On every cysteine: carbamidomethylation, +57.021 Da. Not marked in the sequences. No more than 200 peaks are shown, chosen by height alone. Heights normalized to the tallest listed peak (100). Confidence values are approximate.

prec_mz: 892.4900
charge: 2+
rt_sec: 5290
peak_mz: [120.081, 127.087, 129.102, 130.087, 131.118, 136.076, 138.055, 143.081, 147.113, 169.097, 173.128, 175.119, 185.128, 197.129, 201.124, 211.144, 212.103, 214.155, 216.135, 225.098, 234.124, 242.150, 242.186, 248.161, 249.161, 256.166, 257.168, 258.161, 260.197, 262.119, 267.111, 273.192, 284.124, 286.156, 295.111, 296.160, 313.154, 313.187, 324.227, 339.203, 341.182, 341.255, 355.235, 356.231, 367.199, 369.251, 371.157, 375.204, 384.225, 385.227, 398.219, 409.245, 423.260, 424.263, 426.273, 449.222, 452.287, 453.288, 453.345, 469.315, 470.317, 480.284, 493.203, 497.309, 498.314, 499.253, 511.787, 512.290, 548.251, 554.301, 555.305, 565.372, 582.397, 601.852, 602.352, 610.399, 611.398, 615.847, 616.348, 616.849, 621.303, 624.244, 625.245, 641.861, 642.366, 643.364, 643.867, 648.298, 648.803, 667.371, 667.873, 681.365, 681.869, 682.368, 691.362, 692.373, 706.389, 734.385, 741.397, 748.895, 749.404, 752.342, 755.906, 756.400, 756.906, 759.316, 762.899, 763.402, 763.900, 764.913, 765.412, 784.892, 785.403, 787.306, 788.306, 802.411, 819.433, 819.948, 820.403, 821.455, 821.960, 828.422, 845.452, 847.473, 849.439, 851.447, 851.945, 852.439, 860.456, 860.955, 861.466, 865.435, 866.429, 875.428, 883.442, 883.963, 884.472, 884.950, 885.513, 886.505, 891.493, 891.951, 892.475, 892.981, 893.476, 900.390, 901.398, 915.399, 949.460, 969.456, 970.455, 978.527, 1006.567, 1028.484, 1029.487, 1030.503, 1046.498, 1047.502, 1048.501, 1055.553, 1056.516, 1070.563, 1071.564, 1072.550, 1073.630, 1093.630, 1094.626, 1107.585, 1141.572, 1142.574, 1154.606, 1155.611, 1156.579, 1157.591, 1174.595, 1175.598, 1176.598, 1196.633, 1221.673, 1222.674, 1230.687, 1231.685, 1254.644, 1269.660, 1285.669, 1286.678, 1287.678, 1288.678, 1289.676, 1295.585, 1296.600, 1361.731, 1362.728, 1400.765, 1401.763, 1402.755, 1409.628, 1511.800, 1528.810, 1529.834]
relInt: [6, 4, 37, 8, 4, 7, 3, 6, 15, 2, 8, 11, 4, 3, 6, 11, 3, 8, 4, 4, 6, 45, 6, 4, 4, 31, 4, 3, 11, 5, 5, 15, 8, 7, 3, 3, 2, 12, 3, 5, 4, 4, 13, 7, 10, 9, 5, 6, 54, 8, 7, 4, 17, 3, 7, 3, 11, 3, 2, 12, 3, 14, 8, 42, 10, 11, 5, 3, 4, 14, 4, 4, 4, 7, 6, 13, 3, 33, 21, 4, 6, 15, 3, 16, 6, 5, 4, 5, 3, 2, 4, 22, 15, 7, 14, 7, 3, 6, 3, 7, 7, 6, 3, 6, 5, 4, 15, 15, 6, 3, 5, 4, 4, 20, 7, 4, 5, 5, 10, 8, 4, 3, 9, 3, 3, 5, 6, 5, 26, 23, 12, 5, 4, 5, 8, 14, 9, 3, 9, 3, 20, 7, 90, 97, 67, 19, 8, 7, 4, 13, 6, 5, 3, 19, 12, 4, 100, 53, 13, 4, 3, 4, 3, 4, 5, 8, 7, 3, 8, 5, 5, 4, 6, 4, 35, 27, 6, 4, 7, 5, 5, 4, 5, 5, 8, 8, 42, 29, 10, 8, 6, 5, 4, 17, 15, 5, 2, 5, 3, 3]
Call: AALQILKPEEHMYLK
Est. probability: 99%
Lower-ranked matches: n/a
Calculated mass: 1782.9702 Da; Matched intensity: 54%; Protein match: Nucleolar pre-ribosomal-associated protein 1 (URB1, O60287); Position in protein: 1737-1751; Neutral mass: 1782.965 Da
Matched peaks:
m/z 129.102: y1-H2O
m/z 130.087: y1-NH3
m/z 136.076: immonium Y
m/z 143.081: b2
m/z 147.113: y1
m/z 185.128: AL internal
m/z 214.155: LQ-CO internal
m/z 242.150: LQ internal
m/z 242.186: y2-H2O
m/z 256.166: b3
m/z 257.168: b3+i
m/z 260.197: y2
m/z 267.111: EH internal
m/z 295.111: MY internal
m/z 313.187: ALQ internal
m/z 355.235: LQI internal
m/z 356.231: a4
m/z 367.199: b4-NH3
m/z 384.225: b4
m/z 385.227: b4+i
m/z 423.260: y3
m/z 424.263: y3+i
m/z 426.273: ALQI internal
m/z 469.315: a5
m/z 470.317: a5+i
m/z 480.284: b5-NH3
m/z 493.203: PEEH internal
m/z 497.309: b5
m/z 498.314: b5+i
m/z 554.301: y4
m/z 555.305: y4+i
m/z 582.397: a6
m/z 610.399: b6
m/z 611.398: b6+i
m/z 615.847: b11²⁺
m/z 616.348: b11²⁺+i
m/z 616.849: b11²⁺+2i
m/z 624.244: PEEHM internal
m/z 625.245: PEEHM internal+i
m/z 681.365: b12²⁺
m/z 681.869: b12²⁺+i
m/z 682.368: b12²⁺+2i
m/z 691.362: y5
m/z 755.906: y12-H2O²⁺
m/z 756.400: y12-NH3²⁺
m/z 756.906: y12-NH3²⁺+i
m/z 762.899: b13²⁺
m/z 763.402: b13²⁺+i
m/z 763.900: b13²⁺+2i
m/z 764.913: y12²⁺
m/z 765.412: y12²⁺+i
m/z 787.306: PEEHMY internal
m/z 788.306: PEEHMY internal+i
m/z 819.433: b14²⁺
m/z 820.403: y6
m/z 821.455: y13²⁺
m/z 821.960: y13²⁺+i
m/z 1028.484: y8-H2O
m/z 1029.487: y8-H2O+i
m/z 1046.498: y8
m/z 1047.502: y8+i
m/z 1048.501: y8+2i
m/z 1093.630: b10
m/z 1094.626: b10+i
m/z 1156.579: y9-H2O
m/z 1157.591: y9-H2O+i
m/z 1174.595: y9
m/z 1175.598: y9+i
m/z 1176.598: y9+2i
m/z 1230.687: b11
m/z 1231.685: b11+i
m/z 1269.660: y10-H2O
m/z 1287.678: y10
m/z 1288.678: y10+i
m/z 1289.676: y10+2i
m/z 1361.731: b12
m/z 1362.728: b12+i
m/z 1400.765: y11
m/z 1401.763: y11+i
m/z 1402.755: y11+2i
m/z 1511.800: y12-NH3
m/z 1528.810: y12

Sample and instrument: Source organism: Homo sapiens. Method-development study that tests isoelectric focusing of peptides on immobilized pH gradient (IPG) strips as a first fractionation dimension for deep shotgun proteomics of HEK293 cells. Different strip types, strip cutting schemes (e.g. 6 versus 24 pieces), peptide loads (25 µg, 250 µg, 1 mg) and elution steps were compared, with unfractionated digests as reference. Sample conditions: run type: fraction series; strain: HEK293; material: cells; dose: 250 µg peptide; fraction: 06. Protein cleavage by trypsin. The fragmentation method was HCD.